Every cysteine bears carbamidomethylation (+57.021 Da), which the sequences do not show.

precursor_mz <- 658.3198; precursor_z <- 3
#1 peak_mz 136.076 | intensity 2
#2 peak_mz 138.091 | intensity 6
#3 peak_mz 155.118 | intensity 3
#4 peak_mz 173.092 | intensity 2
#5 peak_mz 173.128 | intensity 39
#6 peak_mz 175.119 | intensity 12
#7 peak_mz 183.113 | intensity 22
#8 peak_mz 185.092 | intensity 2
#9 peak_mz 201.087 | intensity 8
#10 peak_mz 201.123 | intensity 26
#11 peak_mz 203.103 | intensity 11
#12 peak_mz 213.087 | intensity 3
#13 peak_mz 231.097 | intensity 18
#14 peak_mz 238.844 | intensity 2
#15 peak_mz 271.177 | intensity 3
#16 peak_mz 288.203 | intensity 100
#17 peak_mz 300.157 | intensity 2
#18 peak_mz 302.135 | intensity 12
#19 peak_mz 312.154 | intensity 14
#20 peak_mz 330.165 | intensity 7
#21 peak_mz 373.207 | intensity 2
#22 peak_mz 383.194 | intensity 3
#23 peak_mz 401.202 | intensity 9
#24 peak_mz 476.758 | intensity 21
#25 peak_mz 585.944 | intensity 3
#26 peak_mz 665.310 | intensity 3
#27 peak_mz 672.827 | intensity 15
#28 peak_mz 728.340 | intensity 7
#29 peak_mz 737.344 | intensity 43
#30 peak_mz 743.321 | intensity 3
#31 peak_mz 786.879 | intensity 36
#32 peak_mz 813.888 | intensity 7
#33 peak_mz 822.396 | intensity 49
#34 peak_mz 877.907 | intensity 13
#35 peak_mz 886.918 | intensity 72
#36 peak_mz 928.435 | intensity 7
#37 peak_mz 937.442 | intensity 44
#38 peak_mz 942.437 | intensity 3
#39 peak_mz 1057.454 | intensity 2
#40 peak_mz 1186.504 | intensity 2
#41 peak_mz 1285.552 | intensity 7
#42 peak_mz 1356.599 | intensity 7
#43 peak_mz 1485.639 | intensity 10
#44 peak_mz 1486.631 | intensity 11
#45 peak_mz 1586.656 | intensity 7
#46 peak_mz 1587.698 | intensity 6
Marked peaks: 175.12 y1 +R, 288.20 y2 +L, 476.76 y7++, 672.83 y10++ +NYD, 737.34 y11++ +E, 786.88 y12++ +V, 822.40 y13++ +A, 886.92 y14++ +E, 937.44 y15++ +T, 201.12 b2 +VT, 330.17 b3 +E, 401.20 b4 +A, 271.18 y2-NH3, 728.34 y11-H2O++, 813.89 y13-NH3++, 877.91 y14-H2O++, 928.44 y15-H2O++, 183.11 b2-H2O, 312.15 b3-H2O, 383.19 b4-H2O, 173.13 a2, 373.21 a4, 173.09 int EA-CO, 201.09 int EA, 203.10 int TE-CO, 213.09 int TE-H2O, 231.10 int TE, 300.16 int EAV, 302.14 int TEA, 136.08 Y immonium
Peptide: VTEAVENYDRQHQDLR
Estimated probability: 99%
Other possibilities: n/a
Theoretical neutral mass: 1971.9399 Da
Precursor mass error: -1.2 ppm
Explained intensity: 89%
Source protein: M28 Zn-Peptidase (CCNA_00933, A0A0H3C4Z2)
Precursor neutral mass: 1971.938 Da

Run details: Species sampled: Caulobacter vibrioides. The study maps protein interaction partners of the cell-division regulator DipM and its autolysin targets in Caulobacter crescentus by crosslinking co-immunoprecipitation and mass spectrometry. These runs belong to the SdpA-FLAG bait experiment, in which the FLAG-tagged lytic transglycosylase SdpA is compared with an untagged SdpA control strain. Conditions of this sample: strain: NA1000 derivative; material: cells; extract: anti-FLAG co-immunoprecipitation after formaldehyde crosslinking. Digestion protease: trypsin. MS2 spectra: HCD, acquired on Q Exactive Plus.